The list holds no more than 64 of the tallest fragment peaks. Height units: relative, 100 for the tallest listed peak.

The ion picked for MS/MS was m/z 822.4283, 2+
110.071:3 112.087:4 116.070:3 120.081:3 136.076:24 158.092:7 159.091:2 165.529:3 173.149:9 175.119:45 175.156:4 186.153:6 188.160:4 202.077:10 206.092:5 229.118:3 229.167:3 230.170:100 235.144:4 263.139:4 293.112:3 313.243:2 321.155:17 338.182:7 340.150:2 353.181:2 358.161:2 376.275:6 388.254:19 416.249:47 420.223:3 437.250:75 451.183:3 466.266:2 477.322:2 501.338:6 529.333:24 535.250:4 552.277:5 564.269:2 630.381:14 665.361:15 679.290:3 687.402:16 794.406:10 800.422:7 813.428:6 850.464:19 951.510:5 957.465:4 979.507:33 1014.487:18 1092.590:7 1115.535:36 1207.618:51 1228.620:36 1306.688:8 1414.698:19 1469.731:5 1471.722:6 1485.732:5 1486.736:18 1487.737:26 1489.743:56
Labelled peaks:
175.119	y1 +R
338.182	y2 +Y
437.250	y3 +V
552.277	y4 +D
665.361	y5 +I
794.406	y6 +E
957.465	y7 +Y
1014.487	y8 +G
1115.535	y9 +T
1228.620	y10 +L
416.249	b1 +[+229.1629]-W
529.333	b2 +L
630.381	b3 +T
687.402	b4 +G
850.464	b5 +Y
979.507	b6 +E
1092.590	b7 +I
1207.618	b8 +D
1306.688	b9 +V
158.092	y1-NH3
321.155	y2-NH3
420.223	y3-NH3
535.250	y4-NH3
388.254	a1
501.338	a2
951.510	a6
813.428	parent-H2O^2
229.118	ID internal
235.144	VY-CO internal
263.139	VY internal
293.112	YE internal
340.150	EID-H2O internal
358.161	EID internal
451.183	TGYE internal
112.087	Imm-R-NH3
136.076	Imm-Y
159.091	Imm-W
230.170	cleaved tag
Putative IDs:
#1 [+229.1629]-WLTGYEIDVYR (prob. 90%)
PTMs: a TMT 6/10/11-plex tag on the N-terminus
Formula: C75[13C]4H115N16[15N]O21
Theoretical neutral mass: 1642.8558 Da
Mass error: -8.4 ppm
Backbone bonds with an ion: 10 of 10
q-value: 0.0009
Source protein: Transcription termination/antitermination protein NusA (nusA, A0A0N0IWN0)
Termini: one end was not made by the enzyme
Order not shown by the fragments: none

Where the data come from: Sample origin: Chryseobacterium sp. P567. Conditions of this sample: strain: WX1; material: cells; time: 24 h; medium: doxycycline degradation medium. Peptides were produced with trypsin as the protease. Instrument and fragmentation method: Orbitrap Exploris 480, HCD.